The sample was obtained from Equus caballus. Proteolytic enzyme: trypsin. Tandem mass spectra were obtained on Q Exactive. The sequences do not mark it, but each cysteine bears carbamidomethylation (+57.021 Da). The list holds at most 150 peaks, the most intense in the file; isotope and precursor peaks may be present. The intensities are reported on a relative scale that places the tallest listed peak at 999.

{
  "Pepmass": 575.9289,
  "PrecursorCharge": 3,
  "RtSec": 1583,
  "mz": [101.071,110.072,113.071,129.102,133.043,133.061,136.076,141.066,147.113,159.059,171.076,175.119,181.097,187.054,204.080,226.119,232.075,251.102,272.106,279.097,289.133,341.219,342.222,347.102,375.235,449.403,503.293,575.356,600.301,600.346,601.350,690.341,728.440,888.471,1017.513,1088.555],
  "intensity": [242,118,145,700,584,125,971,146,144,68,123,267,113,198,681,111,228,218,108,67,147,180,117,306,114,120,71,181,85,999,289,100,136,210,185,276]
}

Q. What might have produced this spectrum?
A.
1) CADYQAECKPQVTR - 99%

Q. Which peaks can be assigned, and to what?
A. 600.346 [y5]; 136.076 [immonium Y]; 204.080 [a2]; 133.043 [a1]; 347.102 [b3]; 601.350 [y5 13C]; 1088.555 [y9]; 175.119 [y1]; 101.071 [immonium Q]; 232.075 [b2]; 251.102 [DY-CO internal]; 888.471 [y7]; 1017.513 [y8]; 289.133 [CK internal]; 728.440 [y6]; 375.235 [y3]; 226.119 [PQ internal]; 690.341 [y11²⁺]; 600.301 [y10-NH3²⁺]; 503.293 [y4]; 279.097 [DY internal]

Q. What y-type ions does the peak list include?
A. y1, y3, y4, y5, y6, y7, y8, y9 and y11.

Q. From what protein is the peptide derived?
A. Vitronectin (VTN, F6V881), residues 51 to 64.

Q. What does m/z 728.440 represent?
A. The peak at m/z 728.440 is y6: the last 6 residues (KPQVTR), charge 1+.